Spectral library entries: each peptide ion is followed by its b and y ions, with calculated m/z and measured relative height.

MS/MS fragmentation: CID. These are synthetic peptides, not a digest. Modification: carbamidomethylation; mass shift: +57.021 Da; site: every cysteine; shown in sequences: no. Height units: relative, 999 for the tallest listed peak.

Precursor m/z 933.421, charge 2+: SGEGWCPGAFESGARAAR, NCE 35
274.103 3 b3
317.193 22 y3
331.125 12 b4
473.294 20 y4
482.752 9 y9^2
517.204 37 b5
518.270 14 y10^2
544.331 16 y5
595.307 154 y12^2
601.353 81 y6
675.323 84 y13^2
677.235 79 b6
688.385 196 y7
768.362 80 y14^2
774.288 20 b7
775.328 21 b15^2
796.873 999 y15^2
817.427 17 y8
831.309 22 b8
902.346 80 b9
964.496 16 y9
1035.533 23 y10
1049.415 18 b10
1092.554 23 y11
1178.457 49 b11
1189.607 115 y12
1265.489 4 b12
1322.511 4 b13
1349.638 19 y13
1393.548 7 b14
1535.717 4 y14
1549.649 35 b15
1592.739 2 y15
1620.686 12 b16
1691.723 97 b17

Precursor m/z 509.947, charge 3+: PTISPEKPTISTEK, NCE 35
147.113 8 y1
189.105 2 y3^2
199.108 212 b2
276.155 13 y2
289.163 2 y5^2
312.192 49 b3
339.687 1 y6^2
377.203 39 y3
377.211 39 b7^2
388.213 741 y7^2
399.224 171 b4
425.737 25 b8^2
452.261 99 y8^2
464.235 81 y4
476.261 13 b9^2
496.277 28 b5
516.782 13 y9^2
532.803 16 b10^2
565.309 489 y10^2
576.319 8 b11^2
577.319 102 y5
608.825 636 y11^2
625.319 285 b6
665.367 884 y12^2
678.367 100 y6
691.364 35 b13^2
715.891 999 y13^2
753.414 179 b7
775.420 766 y7
850.467 1 b8
903.515 36 y8
951.515 3 b9
1032.557 10 y9
1064.599 6 b10
1129.610 23 y10
1151.631 2 b11
1216.642 8 y11
1252.678 1 b12

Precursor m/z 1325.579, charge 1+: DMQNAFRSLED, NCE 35
375.133 1 b3
463.203 1 y4
489.176 3 b4
560.213 18 b5
619.305 11 y5
707.282 7 b6
766.373 14 y6
837.410 26 y7
863.383 56 b7
950.415 18 b8
951.453 21 y8
1063.499 39 b9
1079.512 12 y9
1192.542 394 b10
1210.552 999 y10

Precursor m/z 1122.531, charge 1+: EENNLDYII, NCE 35
373.135 4 b3
487.178 16 b4
523.276 2 y4
600.262 83 b5
636.360 7 y5
715.289 97 b6
750.403 6 y6
864.446 12 y7
878.353 330 b7
991.437 999 b8
993.489 4 y8

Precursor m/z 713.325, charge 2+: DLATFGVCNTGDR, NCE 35
229.118 58 b2
290.146 20 y2
300.155 68 b3
347.167 59 y3
361.648 3 y6^2
401.203 126 b4
411.182 2 y7^2
439.693 7 y8^2
448.215 75 y4
513.227 76 y9^2
548.271 108 b5
562.258 162 y5
563.751 303 y10^2
599.269 339 y11^2
605.293 67 b6
655.812 24 y12^2
704.361 909 b7
722.289 578 y6
821.357 175 y7
864.392 67 b8
878.378 999 y8
978.435 33 b9
1025.447 462 y9
1079.483 53 b10
1126.495 201 y10
1136.504 20 b11
1197.532 42 y11
1251.531 23 b12

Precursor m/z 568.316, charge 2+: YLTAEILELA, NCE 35
203.139 259 y2
277.155 24 b2
332.182 105 y3
378.202 22 b3
445.266 827 y4
449.239 24 b4
558.350 610 y5
578.282 89 b5
687.392 24 y6
691.366 999 b6
758.429 17 y7
804.450 266 b7
859.477 20 y8
933.493 926 b8
1046.577 167 b9

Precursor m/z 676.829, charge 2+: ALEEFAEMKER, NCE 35
304.162 171 y2
314.171 101 b3
346.673 10 y5^2
382.192 32 y6^2
432.257 261 y3
443.214 163 b4
455.726 129 y7^2
520.247 282 y8^2
563.297 609 y4
584.769 897 y9^2
589.774 64 b10^2
590.282 91 b5
641.311 270 y10^2
661.319 98 b6
692.340 551 y5
763.377 999 y6
790.362 145 b7
910.445 886 y7
921.402 128 b8
1039.488 396 y8
1049.497 25 b9
1168.530 320 y9
1178.540 192 b10
1281.614 4 y10

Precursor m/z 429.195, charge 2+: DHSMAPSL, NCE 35
132.102 68 y1
219.134 66 y2
253.093 12 b2
271.605 2 b5^2
316.187 870 y3
320.131 42 b6^2
340.125 9 b3
363.647 86 b7^2
371.681 4 y7^2
387.224 55 y4
471.166 52 b4
518.264 2 y5
542.203 999 b5
605.296 5 y6
639.255 89 b6
726.288 341 b7
742.355 3 y7

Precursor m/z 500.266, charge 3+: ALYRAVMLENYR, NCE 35
175.119 21 y1
185.128 69 b2
226.616 7 y3^2
288.169 12 b5^2
291.138 30 y4^2
337.703 346 b6^2
338.182 346 y2
347.680 332 y5^2
348.192 332 b3
403.223 223 b7^2
413.200 288 y6^2
452.225 331 y3
459.765 436 b8^2
462.734 18 y7^2
504.293 12 b4
524.286 144 b9^2
575.330 32 b5
576.303 37 y9^2
581.268 745 y4
581.308 745 b10^2
657.835 999 y10^2
662.840 31 b11^2
674.398 319 b6
694.352 423 y5
714.377 29 y11^2
805.439 316 b7
825.392 217 y6
918.523 49 b8
924.461 2 y7
995.498 1 y8
1047.566 3 b9

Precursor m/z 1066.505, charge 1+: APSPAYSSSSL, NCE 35
353.182 43 b4
393.198 6 y4
424.219 57 b5
480.230 17 y5
587.282 247 b6
643.293 107 y6
674.314 115 b7
714.330 15 y7
761.346 96 b8
811.383 999 y8
848.378 86 b9
898.415 234 y9
935.411 137 b10
995.468 96 y10

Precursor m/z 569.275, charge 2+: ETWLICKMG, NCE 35
207.080 57 y2
231.098 43 b2
248.106 4 y4^2
335.175 146 y3
361.190 9 y6^2
417.177 98 b3
454.230 192 y7^2
466.239 273 b7^2
495.205 999 y4
504.754 30 y8^2
530.261 202 b4
531.759 270 b8^2
608.289 716 y5
643.345 211 b5
721.374 239 y6
803.376 135 b6
907.453 169 y7
931.471 288 b7
1008.501 5 y8
1062.511 3 b8

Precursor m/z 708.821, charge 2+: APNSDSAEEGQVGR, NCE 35
232.140 144 y2
283.140 25 b3
331.209 177 y3
370.172 64 b4
423.209 7 y8^2
459.267 77 y4
485.199 310 b5
516.289 637 y5
524.239 6 y10^2
567.755 15 y11^2
572.231 92 b6
643.268 82 b7
645.331 508 y6
673.303 999 y13^2
772.311 149 b8
774.374 581 y7
845.411 446 y8
901.353 187 b9
932.443 824 y9
958.375 33 b10
1047.470 413 y10
1086.433 100 b11
1134.502 402 y11
1185.502 147 b12
1242.523 31 b13
1248.545 315 y12
1345.598 6 y13